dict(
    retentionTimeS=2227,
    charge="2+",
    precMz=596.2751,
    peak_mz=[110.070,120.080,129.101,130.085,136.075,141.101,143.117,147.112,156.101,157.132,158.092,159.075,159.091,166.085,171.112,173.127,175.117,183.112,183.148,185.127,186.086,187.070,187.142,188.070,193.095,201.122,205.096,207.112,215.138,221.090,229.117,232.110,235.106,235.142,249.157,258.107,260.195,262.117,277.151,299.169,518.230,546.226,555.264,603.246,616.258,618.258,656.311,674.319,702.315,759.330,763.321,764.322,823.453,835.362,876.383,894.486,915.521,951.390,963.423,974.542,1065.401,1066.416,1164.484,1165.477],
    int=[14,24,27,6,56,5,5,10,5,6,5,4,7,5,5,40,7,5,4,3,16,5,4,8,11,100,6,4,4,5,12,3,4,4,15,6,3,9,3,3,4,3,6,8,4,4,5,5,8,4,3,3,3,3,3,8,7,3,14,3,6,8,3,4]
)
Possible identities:
#1 DISGYTHGVGW (prob. 0.80)
Precursor neutral mass: 1190.536 Da
Peak labels:
- immonium H, 110.070
- immonium Y, 136.075
- immonium W, 159.091
- int(GY-CO), 193.095
- a2, 201.122
- y1, 205.096
- int(GY), 221.090
- b2, 229.117
- y2, 262.117
- y5, 555.264
- y6, 656.311
- y9, 963.423

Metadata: Conditions of this sample: organism: human gut metagenome; material: feces (ex vivo cultured gut microbiota). Proteins were proteolysed with trypsin. Instrument used: Orbitrap Exploris 480. Fragmentation used: HCD.